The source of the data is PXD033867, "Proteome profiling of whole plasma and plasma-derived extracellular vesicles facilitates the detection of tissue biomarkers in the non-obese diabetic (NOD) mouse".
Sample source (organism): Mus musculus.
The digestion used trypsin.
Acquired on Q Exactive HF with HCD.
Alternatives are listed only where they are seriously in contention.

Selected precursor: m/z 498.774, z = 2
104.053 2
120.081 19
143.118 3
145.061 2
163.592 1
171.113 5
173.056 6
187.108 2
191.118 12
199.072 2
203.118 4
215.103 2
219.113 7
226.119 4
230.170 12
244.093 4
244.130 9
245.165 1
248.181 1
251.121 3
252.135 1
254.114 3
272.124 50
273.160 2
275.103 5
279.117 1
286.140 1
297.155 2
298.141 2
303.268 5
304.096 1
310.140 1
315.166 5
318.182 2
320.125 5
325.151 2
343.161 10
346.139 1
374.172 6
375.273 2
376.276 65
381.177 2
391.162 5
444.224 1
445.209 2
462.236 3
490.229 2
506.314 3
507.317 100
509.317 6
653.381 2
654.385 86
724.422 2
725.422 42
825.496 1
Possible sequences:
1. GDVAFMK[+229.1629] [95%]
PTMs: a TMT 6/10/11-plex tag on K7 | Monoisotopic mass: 995.5313 Da | Bonds covered: 5 of 6 | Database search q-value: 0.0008 | Organism: Mus musculus | Neutral mass: 995.533 Da
Peak labels:
  376.276 y1
  507.317 y2
  654.385 y3
  725.422 y4
  173.056 b2
  272.124 b3
  343.161 b4
  490.229 b5
  254.114 b3-H2O
  325.151 b4-H2O
  145.061 a2
  244.130 a3
  315.166 a4
  462.236 a5
  143.118 int VA-CO
  171.113 int VA
  187.108 int DV-CO
  191.118 int AF-CO
  215.103 int DV
  219.113 int AF
  251.121 int FM-CO
  279.117 int FM
  286.140 int DVA
  318.182 int VAF
  104.053 imm. M
  120.081 imm. F
  230.170 tag ion